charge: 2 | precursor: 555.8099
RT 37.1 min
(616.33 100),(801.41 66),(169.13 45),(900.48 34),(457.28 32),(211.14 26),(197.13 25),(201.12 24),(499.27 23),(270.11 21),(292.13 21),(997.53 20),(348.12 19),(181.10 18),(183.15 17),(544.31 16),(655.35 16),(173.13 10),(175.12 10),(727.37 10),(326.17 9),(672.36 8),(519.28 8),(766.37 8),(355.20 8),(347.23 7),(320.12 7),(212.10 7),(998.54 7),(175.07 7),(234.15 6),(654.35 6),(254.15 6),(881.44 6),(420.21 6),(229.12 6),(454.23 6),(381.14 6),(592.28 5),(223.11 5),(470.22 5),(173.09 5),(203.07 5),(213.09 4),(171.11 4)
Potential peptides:
1) LPVEQSPNVK (99%)
PTMs: none; Protein: Phytase-like domain-containing protein (THAPSDRAFT_24418, B8C9Y4); Precursor neutral mass: 1109.605 Da; Stretches of unproven order: P7-K10
Fragment matches:
| m/z | ion |
|---|---|
| 801.41 | y7 |
| 900.48 | y8 |
| 457.28 | y4 |
| 211.14 | b2 |
| 499.27 | y9 2+ |
| 997.53 | y9 |
| 183.15 | a2 |
| 544.31 | y5 |
| 655.35 | y6-NH3 |
| 326.17 | internal PVE |
| 672.36 | y6 |
| 654.35 | b6 |

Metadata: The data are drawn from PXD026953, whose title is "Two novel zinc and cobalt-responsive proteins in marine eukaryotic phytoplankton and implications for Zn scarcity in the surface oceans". Experimental condition: organism: Thalassiosira pseudonana; strain: CCMP1335; material: whole cells; treatment: cobalt added (no zinc); time: log phase; medium: EDTA-buffered trace metal seawater medium. Peptides were generated by digestion with trypsin. Instrument: Q Exactive.